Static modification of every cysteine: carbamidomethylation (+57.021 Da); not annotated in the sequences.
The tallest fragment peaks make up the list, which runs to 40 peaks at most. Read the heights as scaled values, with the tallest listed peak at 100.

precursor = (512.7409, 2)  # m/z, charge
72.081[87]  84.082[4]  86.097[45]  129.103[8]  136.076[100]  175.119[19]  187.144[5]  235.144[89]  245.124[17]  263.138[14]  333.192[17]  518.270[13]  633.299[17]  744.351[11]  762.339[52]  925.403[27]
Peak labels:
333.192,y(2)
518.270,y(4)
633.299,y(5)
762.339,y(6)
925.403,y(7)
263.138,b(2)
129.103,y(1)-H2O
235.144,a(2)
72.081,imm(V)
84.082,imm(K-NH3)
136.076,imm(Y)
Candidate: VYEDGQWK
Reliability: 99%
Elemental formula: C47H65N11O15
Calculated monoisotopic mass: 1023.4662 Da
Error: +1.1 ppm
Matched intensity: 82%
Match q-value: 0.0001
Source protein: Phosphoribosyl-AMP cyclohydrolase (hisI, Q88D15)
Observed mass: 1023.467 Da

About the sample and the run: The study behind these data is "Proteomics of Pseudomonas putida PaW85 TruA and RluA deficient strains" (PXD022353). In terms of species, the sample is from Pseudomonas putida KT2440. Recorded for this sample: strain: PaW85 (KT2440 isogenic); material: whole cells; genotype: truA deletion; medium: M9 glucose + casamino acids; time: mid-log phase. The peptides result from digestion with trypsin. Acquired on LTQ Orbitrap XL.